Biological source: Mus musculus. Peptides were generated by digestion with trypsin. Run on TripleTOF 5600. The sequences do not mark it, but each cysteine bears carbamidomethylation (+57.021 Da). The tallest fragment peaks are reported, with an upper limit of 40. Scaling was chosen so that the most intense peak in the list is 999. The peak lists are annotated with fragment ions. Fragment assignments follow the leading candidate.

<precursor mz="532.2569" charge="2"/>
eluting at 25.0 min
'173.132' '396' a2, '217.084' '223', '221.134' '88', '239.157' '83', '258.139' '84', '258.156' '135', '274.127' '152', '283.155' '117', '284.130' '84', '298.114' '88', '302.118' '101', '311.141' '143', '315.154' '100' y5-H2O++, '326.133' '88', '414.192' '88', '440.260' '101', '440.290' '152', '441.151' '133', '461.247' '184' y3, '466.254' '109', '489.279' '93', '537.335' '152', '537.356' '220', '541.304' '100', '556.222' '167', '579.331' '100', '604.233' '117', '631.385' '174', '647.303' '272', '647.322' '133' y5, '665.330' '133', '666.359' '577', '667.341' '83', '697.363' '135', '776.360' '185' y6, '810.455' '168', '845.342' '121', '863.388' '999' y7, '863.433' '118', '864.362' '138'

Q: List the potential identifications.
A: SLSEADWQK - almost certain

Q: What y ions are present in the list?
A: y3, y5, y6 and y7.